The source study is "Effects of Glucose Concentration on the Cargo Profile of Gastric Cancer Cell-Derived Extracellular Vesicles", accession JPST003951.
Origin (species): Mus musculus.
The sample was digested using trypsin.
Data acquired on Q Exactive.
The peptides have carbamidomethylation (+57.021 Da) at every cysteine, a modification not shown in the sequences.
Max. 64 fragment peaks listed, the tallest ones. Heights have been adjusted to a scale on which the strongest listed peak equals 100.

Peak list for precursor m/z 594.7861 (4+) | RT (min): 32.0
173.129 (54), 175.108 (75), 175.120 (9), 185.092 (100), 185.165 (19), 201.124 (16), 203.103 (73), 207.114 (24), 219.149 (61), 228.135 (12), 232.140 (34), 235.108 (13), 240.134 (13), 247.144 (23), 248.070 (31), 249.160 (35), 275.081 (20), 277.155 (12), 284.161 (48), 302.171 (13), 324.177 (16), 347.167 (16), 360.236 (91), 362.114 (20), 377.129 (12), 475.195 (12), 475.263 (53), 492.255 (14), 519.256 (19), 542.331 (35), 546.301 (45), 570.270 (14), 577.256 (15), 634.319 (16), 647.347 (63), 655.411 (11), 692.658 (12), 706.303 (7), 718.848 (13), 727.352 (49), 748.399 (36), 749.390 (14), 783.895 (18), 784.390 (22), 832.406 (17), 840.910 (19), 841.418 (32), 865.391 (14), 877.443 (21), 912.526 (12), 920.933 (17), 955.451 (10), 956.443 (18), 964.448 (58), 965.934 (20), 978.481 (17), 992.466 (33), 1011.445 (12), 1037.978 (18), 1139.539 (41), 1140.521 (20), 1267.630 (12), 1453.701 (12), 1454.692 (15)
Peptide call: TTVFSCNLGEKFDETTADGRK
Match probability: 99%
Mods: only the fixed ones
Molecular formula: C100H158N28O37S
Theoretical neutral mass: 2375.1063 Da
Error: +3.8 ppm
Backbone bonds with an ion: 16 of 20
Protein's organism: Mus musculus
Observed mass: 2375.115 Da
Order taken from the database: G9-E10, G19-K21
Explained peaks:
173.129 54 internal TV-CO
175.108 75 a2
175.120 9 unassigned
185.092 100 b2-H2O
185.165 19 unassigned
201.124 16 internal TV
203.103 73 b2
207.114 24 internal FS-CO
219.149 61 internal VF-CO
228.135 12 internal NL
232.140 34 unassigned
235.108 13 internal FS
240.134 13 unassigned
247.144 23 internal VF
248.070 31 internal SC
249.160 35 unassigned
275.081 20 internal CN
277.155 12 unassigned
284.161 48 b3-H2O
302.171 13 b3
324.177 16 y6²⁺
347.167 16 unassigned
360.236 91 y3
362.114 20 internal SCN
377.129 12 unassigned
475.195 12 internal SCNL
475.263 53 y4
492.255 14 unassigned
519.256 19 unassigned
542.331 35 unassigned
546.301 45 y5
570.270 14 y10²⁺
577.256 15 unassigned
634.319 16 y11²⁺
647.347 63 y6
655.411 11 unassigned
692.658 12 unassigned
706.303 7 unassigned
718.848 13 unassigned
727.352 49 y13²⁺
748.399 36 y7
749.390 14 unassigned
783.895 18 y14²⁺
784.390 22 y14²⁺+i
832.406 17 y15-NH3²⁺
840.910 19 y15²⁺
841.418 32 y15²⁺+i
865.391 14 b15²⁺
877.443 21 y8
912.526 12 unassigned
920.933 17 y16²⁺
955.451 10 y17-H2O²⁺
956.443 18 unassigned
964.448 58 y17²⁺
965.934 20 unassigned
978.481 17 unassigned
992.466 33 y9
1011.445 12 unassigned
1037.978 18 y18²⁺
1139.539 41 y10
1140.521 20 unassigned
1267.630 12 y11
1453.701 12 y13
1454.692 15 unassigned